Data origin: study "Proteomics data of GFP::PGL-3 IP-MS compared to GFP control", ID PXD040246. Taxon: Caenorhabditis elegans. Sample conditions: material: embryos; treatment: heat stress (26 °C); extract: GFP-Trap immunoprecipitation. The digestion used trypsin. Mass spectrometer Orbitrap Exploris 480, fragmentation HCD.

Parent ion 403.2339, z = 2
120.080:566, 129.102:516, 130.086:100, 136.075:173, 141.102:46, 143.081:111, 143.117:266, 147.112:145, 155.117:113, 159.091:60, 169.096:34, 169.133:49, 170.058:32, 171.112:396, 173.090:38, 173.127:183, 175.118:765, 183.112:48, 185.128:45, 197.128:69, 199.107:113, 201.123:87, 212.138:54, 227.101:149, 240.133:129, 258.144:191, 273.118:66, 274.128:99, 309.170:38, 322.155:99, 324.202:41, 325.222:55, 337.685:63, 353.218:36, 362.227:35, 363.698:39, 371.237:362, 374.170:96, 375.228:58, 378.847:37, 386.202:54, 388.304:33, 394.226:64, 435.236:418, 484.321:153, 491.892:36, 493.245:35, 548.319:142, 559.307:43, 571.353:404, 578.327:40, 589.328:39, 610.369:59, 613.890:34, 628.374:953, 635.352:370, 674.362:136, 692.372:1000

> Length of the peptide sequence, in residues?
It has 7 residues.

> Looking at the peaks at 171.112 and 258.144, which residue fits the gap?
They sit 87.032 apart, and that matches serine (S) (residue mass 87.032).

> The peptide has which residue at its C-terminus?
Residue: arginine (R).

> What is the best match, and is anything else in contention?
LGSILM[Oxidation]R
Confidence in the match: almost certain, 99%

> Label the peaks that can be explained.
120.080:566 unassigned, 129.102:516 unassigned, 130.086:100 unassigned, 136.075:173 unassigned, 141.102:46 unassigned, 143.081:111 unassigned, 143.117:266 a2, 147.112:145 unassigned, 155.117:113 unassigned, 159.091:60 unassigned, 169.096:34 unassigned, 169.133:49 unassigned, 170.058:32 unassigned, 171.112:396 b2, 173.090:38 unassigned, 173.127:183 int SI-CO, 175.118:765 y1, 183.112:48 int SI-H2O, 185.128:45 unassigned, 197.128:69 unassigned, 199.107:113 unassigned, 201.123:87 int SI, 212.138:54 unassigned, 227.101:149 unassigned, 240.133:129 b3-H2O, 258.144:191 b3, 273.118:66 unassigned, 274.128:99 unassigned, 309.170:38 y5-H2O²⁺, 322.155:99 y2, 324.202:41 unassigned, 325.222:55 unassigned, 337.685:63 y6-H2O²⁺, 353.218:36 b4-H2O, 362.227:35 unassigned, 363.698:39 unassigned, 371.237:362 y3-CH4SO, 374.170:96 unassigned, 375.228:58 unassigned, 378.847:37 unassigned, 386.202:54 unassigned, 388.304:33 unassigned, 394.226:64 precursor-H2O²⁺, 435.236:418 y3, 484.321:153 y4-CH4SO, 491.892:36 unassigned, 493.245:35 unassigned, 548.319:142 y4, 559.307:43 unassigned, 571.353:404 y5-CH4SO, 578.327:40 unassigned, 589.328:39 unassigned, 610.369:59 unassigned, 613.890:34 unassigned, 628.374:953 y6-CH4SO, 635.352:370 y5, 674.362:136 y6-H2O, 692.372:1000 y6

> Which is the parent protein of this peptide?
Kinetochore-associated protein rod-1 (rod-1, Q20849), residues 1922 to 1928.

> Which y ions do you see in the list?
y1, y2, y3, y4, y5 and y6.

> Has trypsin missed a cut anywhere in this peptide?
No site was missed.

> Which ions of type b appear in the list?
b2 and b3.